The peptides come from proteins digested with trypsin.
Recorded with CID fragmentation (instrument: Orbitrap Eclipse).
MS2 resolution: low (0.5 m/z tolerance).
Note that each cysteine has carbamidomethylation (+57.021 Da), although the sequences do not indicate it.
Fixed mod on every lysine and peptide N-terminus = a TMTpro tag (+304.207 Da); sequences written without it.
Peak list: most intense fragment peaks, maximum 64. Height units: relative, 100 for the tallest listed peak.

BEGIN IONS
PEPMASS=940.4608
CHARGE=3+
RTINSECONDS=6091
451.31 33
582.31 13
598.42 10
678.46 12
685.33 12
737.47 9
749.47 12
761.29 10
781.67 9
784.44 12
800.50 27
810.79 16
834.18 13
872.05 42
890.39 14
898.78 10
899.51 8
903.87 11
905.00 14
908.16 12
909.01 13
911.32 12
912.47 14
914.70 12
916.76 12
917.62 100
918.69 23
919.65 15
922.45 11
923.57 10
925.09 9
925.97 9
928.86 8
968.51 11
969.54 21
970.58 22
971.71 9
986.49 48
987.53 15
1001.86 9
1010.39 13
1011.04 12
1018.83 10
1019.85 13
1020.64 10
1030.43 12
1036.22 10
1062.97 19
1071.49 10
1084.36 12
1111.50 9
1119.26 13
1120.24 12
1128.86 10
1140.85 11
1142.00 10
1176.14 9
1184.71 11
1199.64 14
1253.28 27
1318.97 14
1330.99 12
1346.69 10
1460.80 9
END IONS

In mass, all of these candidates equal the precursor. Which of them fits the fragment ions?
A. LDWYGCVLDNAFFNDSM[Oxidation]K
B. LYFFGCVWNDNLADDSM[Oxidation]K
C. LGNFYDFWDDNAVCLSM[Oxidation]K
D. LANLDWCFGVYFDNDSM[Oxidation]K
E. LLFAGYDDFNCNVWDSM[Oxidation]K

Candidate E, LLFAGYDDFNCNVWDSM[Oxidation]K.

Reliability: high
Peak assignments: 451.31 = y1, 598.42 = y2, 678.46 = b3, 685.33 = y3, 737.47 = y9++, 749.47 = b4, 800.50 = y4, 810.79 = y10++ or b11++, 917.62 = b13++, 968.51 = y5-H2O, 969.54 = b6, 986.49 = y5, 987.53 = y5 M+1, 1010.39 = b14++, 1036.22 = y14++, 1071.49 = y15++, 1111.50 = b16++, 1176.14 = b17-H2O++, 1199.64 = y7 or b8, 1346.69 = b9, 1460.80 = b10